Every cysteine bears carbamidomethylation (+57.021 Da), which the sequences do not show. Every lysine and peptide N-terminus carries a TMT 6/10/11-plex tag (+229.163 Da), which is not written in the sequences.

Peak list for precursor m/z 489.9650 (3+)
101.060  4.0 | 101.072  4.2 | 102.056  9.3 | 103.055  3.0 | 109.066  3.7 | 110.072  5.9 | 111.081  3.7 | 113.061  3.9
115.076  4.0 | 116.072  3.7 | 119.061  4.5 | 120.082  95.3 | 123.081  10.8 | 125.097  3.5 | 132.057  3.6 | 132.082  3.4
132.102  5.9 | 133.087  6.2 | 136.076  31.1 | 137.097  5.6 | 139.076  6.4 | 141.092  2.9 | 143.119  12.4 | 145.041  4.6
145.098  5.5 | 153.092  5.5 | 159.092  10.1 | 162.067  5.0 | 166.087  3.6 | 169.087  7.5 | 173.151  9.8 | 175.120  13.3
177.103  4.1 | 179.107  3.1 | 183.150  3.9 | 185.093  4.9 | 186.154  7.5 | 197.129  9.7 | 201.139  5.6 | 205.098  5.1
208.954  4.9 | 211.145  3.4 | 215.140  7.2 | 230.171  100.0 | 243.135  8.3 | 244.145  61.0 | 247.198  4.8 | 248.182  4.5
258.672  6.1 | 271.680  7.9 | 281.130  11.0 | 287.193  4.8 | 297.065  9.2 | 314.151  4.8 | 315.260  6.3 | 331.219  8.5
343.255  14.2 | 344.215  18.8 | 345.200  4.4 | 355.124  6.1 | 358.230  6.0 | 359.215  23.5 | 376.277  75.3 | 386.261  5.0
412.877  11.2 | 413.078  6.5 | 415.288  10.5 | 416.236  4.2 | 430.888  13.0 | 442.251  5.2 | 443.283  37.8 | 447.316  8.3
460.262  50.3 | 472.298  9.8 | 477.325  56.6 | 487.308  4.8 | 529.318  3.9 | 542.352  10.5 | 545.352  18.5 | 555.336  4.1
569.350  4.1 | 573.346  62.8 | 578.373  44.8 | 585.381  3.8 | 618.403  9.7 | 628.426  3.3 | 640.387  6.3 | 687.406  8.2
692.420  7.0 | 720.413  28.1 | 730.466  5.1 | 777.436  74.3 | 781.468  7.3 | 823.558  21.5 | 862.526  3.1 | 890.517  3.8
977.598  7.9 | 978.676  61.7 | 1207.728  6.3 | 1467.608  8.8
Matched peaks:
* 376.277 = y1
* 477.325 = y2
* 578.373 = y3
* 359.215 = b1
* 460.262 = b2
* 573.346 = b3
* 720.413 = b4
* 777.436 = b5
* 890.517 = b6
* 730.466 = y5-H2O
* 442.251 = b2-H2O
* 331.219 = a1
* 545.352 = a3
* 692.420 = a4
* 862.526 = a6
* 177.103 = internal-FG-CO
* 197.129 = internal-TL-H2O
* 205.098 = internal-FG
* 215.140 = internal-TL
* 102.056 = imm(E)
* 120.082 = imm(F)
* 230.171 = tag ion
Possible peptides: {"ETLFGLTTK": "99%"}
Modifications: only the fixed ones
Calculated monoisotopic mass: 1466.8750 Da
Error: -1.3 ppm
Matched intensity: 50%
Bond coverage: 8 of 8
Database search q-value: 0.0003
From protein: Phasin (phaP1, Q0KBV4)
Organism: Cupriavidus necator
Cleavage: one end was not made by the enzyme

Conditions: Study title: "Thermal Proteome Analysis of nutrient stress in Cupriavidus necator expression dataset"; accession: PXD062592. Sampled organism(s): Cupriavidus necator H16. The sample: strain: H16; material: cells. Digest: trypsin. The measurements were made on Q Exactive. Multiply charged fragments may be listed at their singly charged m/z, since the data were charge-deconvoluted.